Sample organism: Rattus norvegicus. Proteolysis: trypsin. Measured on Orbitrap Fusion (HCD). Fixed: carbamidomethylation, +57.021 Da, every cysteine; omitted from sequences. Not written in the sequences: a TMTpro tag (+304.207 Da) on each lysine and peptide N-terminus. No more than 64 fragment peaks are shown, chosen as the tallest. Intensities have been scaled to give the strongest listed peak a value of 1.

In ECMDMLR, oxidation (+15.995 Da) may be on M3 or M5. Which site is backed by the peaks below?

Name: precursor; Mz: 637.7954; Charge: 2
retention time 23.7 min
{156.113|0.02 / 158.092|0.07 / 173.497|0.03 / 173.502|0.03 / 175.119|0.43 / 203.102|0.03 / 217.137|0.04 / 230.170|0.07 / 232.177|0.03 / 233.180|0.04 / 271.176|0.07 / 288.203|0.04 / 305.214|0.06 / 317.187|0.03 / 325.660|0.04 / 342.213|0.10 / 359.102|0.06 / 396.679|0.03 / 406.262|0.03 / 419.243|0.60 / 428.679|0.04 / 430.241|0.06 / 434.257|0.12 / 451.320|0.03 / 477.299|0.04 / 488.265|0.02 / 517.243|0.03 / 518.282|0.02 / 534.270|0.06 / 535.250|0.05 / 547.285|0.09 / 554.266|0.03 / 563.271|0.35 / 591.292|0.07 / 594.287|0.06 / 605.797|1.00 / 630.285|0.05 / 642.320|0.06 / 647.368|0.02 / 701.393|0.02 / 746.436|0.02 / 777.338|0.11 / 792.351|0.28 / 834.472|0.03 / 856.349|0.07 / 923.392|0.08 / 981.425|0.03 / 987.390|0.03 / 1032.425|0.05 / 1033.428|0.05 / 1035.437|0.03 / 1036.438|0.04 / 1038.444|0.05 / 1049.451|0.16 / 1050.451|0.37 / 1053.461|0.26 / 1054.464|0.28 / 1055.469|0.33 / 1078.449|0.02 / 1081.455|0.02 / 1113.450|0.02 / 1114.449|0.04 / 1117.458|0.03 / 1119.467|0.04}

The modification is on M3: ECM[Oxidation]DMLR. There is a fit between y3 at 419.243, y4 at 534.270 and b4 at 856.349 and M3, and none between y3 at 419.243, y4 at 534.270 and b4 at 856.349 and M5.

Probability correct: 99%
Fragment ions:
| m/z | ion |
|---|---|
| 158.092 | y1-NH3 |
| 175.119 | y1 |
| 271.176 | y2-NH3 |
| 288.203 | y2 |
| 305.214 | tag ion |
| 406.262 | a1 |
| 419.243 | y3 |
| 434.257 | b1 |
| 517.243 | y4-NH3 |
| 534.270 | y4 |
| 594.287 | b2 |
| 605.797 | prec-CH4SO²⁺ |
| 777.338 | y6-CH4SO |
| 792.351 | b4-CH4SO |
| 856.349 | b4 |
| 923.392 | b5-CH4SO |
| 987.390 | b5 |